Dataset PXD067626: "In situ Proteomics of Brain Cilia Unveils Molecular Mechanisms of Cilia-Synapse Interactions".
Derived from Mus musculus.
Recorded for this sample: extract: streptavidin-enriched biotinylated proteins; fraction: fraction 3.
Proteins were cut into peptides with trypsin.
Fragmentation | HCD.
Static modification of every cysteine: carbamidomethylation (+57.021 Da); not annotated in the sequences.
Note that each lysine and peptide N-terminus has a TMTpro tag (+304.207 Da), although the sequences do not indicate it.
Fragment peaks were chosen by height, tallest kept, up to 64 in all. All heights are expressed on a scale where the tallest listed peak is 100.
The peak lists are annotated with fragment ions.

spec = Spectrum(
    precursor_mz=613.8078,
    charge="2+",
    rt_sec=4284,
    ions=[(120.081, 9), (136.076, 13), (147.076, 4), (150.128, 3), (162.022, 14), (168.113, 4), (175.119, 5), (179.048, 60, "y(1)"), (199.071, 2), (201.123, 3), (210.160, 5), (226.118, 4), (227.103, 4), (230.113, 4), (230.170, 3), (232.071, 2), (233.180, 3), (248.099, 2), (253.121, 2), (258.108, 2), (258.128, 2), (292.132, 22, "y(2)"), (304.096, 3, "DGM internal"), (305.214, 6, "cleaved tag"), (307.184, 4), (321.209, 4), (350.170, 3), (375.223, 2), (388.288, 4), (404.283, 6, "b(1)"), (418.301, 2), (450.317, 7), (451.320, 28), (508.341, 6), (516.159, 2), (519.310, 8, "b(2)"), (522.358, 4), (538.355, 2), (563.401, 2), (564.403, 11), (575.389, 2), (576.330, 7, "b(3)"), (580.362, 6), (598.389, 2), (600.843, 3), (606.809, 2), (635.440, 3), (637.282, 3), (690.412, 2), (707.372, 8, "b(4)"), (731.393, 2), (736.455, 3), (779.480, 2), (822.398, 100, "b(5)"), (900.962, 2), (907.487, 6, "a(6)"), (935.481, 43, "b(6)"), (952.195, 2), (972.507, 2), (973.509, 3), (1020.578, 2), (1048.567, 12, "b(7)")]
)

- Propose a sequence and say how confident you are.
  - VDGMDILC: 0.99

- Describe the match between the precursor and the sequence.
  Using the theoretical m/z of 613.8076, one obtains an error of +0.3 ppm.

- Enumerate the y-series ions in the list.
  y1 and y2.